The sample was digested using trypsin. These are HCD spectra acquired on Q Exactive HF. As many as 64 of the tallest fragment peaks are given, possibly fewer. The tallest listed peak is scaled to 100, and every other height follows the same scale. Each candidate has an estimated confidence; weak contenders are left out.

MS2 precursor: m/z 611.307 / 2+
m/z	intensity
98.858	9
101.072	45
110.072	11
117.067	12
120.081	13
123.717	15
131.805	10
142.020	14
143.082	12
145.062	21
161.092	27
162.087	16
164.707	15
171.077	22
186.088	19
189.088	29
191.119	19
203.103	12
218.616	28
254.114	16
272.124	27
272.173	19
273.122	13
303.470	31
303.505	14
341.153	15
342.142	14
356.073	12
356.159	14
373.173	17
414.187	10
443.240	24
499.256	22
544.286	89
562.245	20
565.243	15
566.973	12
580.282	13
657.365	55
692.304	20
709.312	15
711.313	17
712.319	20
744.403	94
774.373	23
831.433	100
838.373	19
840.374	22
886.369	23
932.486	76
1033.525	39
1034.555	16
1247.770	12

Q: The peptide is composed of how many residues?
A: 12 residues in total.

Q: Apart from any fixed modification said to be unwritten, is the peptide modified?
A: Nope.

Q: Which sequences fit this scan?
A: TSTTSSLTGNPR
ID confidence: near certain

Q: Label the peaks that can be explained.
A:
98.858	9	n/a
101.072	45	n/a
110.072	11	n/a
117.067	12	n/a
120.081	13	n/a
123.717	15	n/a
131.805	10	n/a
142.020	14	n/a
143.082	12	n/a
145.062	21	n/a
161.092	27	a(2)
162.087	16	n/a
164.707	15	n/a
171.077	22	b(2)-H2O
186.088	19	n/a
189.088	29	b(2)
191.119	19	n/a
203.103	12	internal TT
218.616	28	n/a
254.114	16	n/a
272.124	27	b(3)-H2O
272.173	19	y(2)
273.122	13	internal TGN
303.470	31	n/a
303.505	14	n/a
341.153	15	n/a
342.142	14	n/a
356.073	12	n/a
356.159	14	n/a
373.173	17	b(4)-H2O
414.187	10	n/a
443.240	24	y(4)
499.256	22	n/a
544.286	89	y(5)
562.245	20	n/a
565.243	15	b(6)
566.973	12	n/a
580.282	13	n/a
657.365	55	y(6)
692.304	20	n/a
709.312	15	n/a
711.313	17	n/a
712.319	20	n/a
744.403	94	y(7)
774.373	23	n/a
831.433	100	y(8)
838.373	19	n/a
840.374	22	n/a
886.369	23	n/a
932.486	76	y(9)
1033.525	39	y(10)
1034.555	16	n/a
1247.770	12	n/a

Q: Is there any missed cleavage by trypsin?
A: None were missed.